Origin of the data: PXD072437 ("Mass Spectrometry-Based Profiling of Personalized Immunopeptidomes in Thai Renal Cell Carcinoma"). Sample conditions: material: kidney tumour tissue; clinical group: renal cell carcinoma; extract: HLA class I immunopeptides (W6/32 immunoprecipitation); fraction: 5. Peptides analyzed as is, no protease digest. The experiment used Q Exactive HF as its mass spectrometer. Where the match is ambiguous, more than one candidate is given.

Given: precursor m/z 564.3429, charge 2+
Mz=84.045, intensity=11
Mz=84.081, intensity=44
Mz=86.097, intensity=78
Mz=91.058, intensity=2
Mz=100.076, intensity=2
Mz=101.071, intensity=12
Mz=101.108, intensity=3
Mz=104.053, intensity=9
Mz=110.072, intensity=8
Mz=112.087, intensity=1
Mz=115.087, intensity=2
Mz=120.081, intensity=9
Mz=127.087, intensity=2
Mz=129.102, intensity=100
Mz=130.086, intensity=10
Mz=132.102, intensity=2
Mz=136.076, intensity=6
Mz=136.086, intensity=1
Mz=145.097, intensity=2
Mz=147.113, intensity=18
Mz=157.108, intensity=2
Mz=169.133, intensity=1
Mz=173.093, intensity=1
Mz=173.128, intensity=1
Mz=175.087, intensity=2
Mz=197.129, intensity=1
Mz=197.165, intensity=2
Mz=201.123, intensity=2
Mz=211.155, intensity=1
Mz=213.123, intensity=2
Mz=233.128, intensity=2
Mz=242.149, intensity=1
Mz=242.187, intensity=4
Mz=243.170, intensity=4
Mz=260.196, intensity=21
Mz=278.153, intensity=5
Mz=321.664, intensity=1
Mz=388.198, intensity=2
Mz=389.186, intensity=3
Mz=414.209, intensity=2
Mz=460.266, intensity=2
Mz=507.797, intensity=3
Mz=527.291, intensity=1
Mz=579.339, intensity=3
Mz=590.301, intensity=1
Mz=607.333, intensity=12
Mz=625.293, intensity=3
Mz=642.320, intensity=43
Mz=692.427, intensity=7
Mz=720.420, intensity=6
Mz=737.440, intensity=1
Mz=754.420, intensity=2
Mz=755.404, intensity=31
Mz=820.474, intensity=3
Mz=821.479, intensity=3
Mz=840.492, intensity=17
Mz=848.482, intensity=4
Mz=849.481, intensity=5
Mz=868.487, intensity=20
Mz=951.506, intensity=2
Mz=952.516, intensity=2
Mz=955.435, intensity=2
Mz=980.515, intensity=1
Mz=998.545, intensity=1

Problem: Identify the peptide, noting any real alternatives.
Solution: REQLDIIKI (secure)

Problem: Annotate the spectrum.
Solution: 84.045 (immonium E-H2O), 84.081 (immonium K-NH3), 86.097 (immonium L/I), 101.071 (immonium Q), 101.108 (immonium K), 112.087 (immonium R-NH3), 132.102 (y1), 242.187 (y2-H2O), 243.170 (y2-NH3), 260.196 (y2), 321.664 (b5 2+), 414.209 (b3), 527.291 (b4), 625.293 (b5-NH3), 642.320 (b5), 755.404 (b6), 840.492 (a7), 868.487 (b7)

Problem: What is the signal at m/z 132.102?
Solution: m/z 132.102 is y1: the last residue (I), charge 1+.